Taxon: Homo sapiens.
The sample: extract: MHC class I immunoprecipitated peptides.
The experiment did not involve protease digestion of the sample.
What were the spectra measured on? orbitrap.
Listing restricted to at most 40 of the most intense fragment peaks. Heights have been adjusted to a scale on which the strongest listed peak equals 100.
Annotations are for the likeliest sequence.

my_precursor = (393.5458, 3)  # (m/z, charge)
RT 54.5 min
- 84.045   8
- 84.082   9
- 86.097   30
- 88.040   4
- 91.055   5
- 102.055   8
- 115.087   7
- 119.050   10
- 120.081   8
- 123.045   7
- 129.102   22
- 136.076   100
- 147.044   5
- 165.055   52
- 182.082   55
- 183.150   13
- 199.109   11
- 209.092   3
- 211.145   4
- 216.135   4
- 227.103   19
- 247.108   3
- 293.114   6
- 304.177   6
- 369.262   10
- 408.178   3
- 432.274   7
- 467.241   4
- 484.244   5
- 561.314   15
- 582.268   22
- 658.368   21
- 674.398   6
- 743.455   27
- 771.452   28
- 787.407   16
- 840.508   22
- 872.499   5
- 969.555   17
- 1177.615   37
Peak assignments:
imm E-H2O 84.045
imm K-NH3 84.082
imm L/I 86.097
imm E 102.055
imm F 120.081
imm Y 136.076
y1 182.082
int PL-CO 183.150
int EP-CO 199.109
int EP-H2O 209.092
int PL 211.145
int EP 227.103
y2-H2O 293.114
b2 304.177
y3 408.178
b3 432.274
b4 561.314
b5 658.368
a6 743.455
b6 771.452
Best candidate: RFKEPLPEY (near certain, 99%)
Elemental formula: C56H83N13O15 | Calculated mass: 1177.6132 Da | Mass error: +2.0 ppm | Intensity explained: 59% | Cleavages seen: 6 of 8 | Source protein: RNA-binding protein NOB1 (NOB1, Q9ULX3) | Location: 54-62 | Species: Homo sapiens | Stretches of unproven order: R1-F2, P7-E8